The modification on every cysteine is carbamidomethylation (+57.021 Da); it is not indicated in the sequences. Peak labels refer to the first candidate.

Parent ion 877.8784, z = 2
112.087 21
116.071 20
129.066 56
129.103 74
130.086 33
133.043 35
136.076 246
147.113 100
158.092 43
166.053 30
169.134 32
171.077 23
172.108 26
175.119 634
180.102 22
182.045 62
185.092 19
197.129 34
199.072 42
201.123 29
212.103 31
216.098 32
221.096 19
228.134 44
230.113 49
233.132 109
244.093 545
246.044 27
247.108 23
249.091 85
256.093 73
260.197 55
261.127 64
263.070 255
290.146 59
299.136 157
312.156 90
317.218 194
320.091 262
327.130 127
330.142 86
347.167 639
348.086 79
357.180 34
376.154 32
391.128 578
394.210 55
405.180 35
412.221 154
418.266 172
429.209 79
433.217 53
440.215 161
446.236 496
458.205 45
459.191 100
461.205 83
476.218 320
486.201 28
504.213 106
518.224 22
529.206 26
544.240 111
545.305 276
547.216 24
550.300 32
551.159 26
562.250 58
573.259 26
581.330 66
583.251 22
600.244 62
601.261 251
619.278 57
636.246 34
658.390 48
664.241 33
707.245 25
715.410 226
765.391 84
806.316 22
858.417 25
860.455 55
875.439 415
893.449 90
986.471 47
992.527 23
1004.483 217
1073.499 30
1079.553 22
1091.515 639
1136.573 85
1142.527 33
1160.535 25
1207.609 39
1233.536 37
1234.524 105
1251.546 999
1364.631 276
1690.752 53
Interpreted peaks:
immonium R-NH3	112.087
b2	129.066
immonium C(cam)	133.043
y1-NH3	158.092
y1	175.119
a3	216.098
int(M[Oxidation]I-CO)	233.132
b3	244.093
int(M[Oxidation]I)	261.127
int(DM[Oxidation])	263.070
y2	290.146
int(GDM[Oxidation])	320.091
b4-CH4SO	327.130
y3-NH3	330.142
y3	347.167
int(DM[Oxidation]I)	376.154
b4	391.128
y4-NH3	429.209
b5-CH4SO	440.215
y4	446.236
a5	476.218
b5-H2O	486.201
b5	504.213
y5	545.305
b6-CH4SO	600.244
a6	636.246
y6	658.390
b6	664.241
y7	715.410
y8-NH3	858.417
y8	875.439
y9-H2O	986.471
y9	1004.483
y10-H2O	1073.499
y10	1091.515
y11-H2O	1233.536
y11-NH3	1234.524
y11	1251.546
y12	1364.631
Proposed peptide: AGDM[Oxidation]ICSECGLVVGDR
Posterior probability: 0.99
Also possible: none
Modified residues: oxidation on M4 | Chemical formula: C68H115N21O27S3 | Monoisotopic mass: 1753.7433 Da | Error: -0.6 ppm | Bond coverage: 14 of 15 | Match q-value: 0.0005 | Measured neutral mass: 1753.742 Da

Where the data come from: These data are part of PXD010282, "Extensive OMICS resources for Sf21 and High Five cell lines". The study's record names Spodoptera frugiperda and Trichoplusia ni. Experimental condition: strain: Sf21; material: cells; extract: tryptic peptides, high pH reversed-phase prefractionated; method: MaxQuant Andromeda peak list, HCD FTMS. Proteins were digested with trypsin. These are deconvoluted peaks, so an ion of higher charge, the precursor included, can appear at its 1+ m/z.